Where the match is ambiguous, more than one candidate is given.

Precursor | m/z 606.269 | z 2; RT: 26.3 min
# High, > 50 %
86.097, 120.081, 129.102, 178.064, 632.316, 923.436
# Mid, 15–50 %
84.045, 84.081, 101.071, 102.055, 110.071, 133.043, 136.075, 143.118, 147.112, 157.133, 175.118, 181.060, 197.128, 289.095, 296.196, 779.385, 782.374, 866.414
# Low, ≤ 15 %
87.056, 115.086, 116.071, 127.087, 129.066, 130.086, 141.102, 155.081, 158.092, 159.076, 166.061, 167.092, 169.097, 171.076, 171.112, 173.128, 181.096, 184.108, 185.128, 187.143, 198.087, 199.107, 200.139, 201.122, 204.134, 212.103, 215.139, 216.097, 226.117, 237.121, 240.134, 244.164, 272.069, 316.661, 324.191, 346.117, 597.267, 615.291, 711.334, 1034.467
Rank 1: C(+57.02)QGSFPTC(+57.02)VR
Assignment confidence: firm
Modifications: carbamidomethylation on C1 and carbamidomethylation on C8 | Molecular formula: C49H78N16O16S2 | Matched intensity: 36% | Cleavages seen: 5 of 9 | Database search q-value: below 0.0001 | Protein: Replication protein A subunit (PTTT1_LOCUS14788, A0A8J9TIH4) | Residues: 381-390 | Protein's organism: Phaeodactylum tricornutum | Order not fixed by the main ion series: C1-Q2, P6-V9
Peak labels:
m/z 632.316: y5
m/z 923.436: y8
m/z 120.081: imm(F)
m/z 175.118: y1
m/z 133.043: a1
m/z 84.045: imm(Q-17)
m/z 101.071: imm(Q)
m/z 779.385: y6
m/z 289.095: b2
m/z 866.414: y7
m/z 272.069: b2-17
m/z 1034.467: y9-17
m/z 346.117: b3
m/z 615.291: y5-17
m/z 316.661: y5^2
m/z 158.092: y1-17

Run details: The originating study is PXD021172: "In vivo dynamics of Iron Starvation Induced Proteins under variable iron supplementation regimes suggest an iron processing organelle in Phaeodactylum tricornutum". Sample organism: Phaeodactylum tricornutum. Conditions of this sample: material: cells. Digest: trypsin. Acquired on Q Exactive Plus.